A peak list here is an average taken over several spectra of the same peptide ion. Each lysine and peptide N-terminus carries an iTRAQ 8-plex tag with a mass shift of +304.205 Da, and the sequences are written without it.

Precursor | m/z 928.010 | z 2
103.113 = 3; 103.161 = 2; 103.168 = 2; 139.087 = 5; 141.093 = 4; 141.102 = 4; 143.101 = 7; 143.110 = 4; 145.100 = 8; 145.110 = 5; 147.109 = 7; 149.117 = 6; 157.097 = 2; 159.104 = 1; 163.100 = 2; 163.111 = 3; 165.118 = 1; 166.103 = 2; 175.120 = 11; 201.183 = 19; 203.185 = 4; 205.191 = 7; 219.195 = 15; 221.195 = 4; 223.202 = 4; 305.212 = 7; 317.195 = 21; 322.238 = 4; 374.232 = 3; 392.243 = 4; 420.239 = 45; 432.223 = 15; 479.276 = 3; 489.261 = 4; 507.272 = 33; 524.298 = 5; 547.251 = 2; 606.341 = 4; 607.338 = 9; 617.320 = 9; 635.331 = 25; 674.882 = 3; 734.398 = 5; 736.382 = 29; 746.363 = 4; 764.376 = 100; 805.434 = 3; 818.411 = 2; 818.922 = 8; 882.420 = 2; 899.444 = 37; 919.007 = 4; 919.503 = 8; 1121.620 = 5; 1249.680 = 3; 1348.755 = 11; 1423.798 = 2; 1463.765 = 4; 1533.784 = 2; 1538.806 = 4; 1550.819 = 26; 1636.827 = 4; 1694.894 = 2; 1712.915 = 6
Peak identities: {"507.272": "b2", "317.195": "y3", "432.223": "y4", "175.120": "y1", "1348.755": "y10", "919.503": "precursor-NH3 2+", "305.212": "tag ion", "1121.620": "y8", "734.398": "b4", "392.243": "b1", "489.261": "b2-H2O", "1463.765": "y11", "919.007": "precursor-H2O 2+", "606.341": "b3", "1538.806": "b9", "479.276": "a2", "674.882": "y10 2+", "1249.680": "y9", "805.434": "b5", "1423.798": "b8", "547.251": "y5"}
Suggested sequence: SDVQAAKDDAAR
Estimated confidence: 99%
PTMs: only the fixed ones
Chemical formula: C63[13C]14H131N23[15N]2O27
Theoretical neutral mass: 1854.0057 Da

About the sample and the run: Organism(s): Escherichia coli. Tandem mass spectra were obtained by HCD.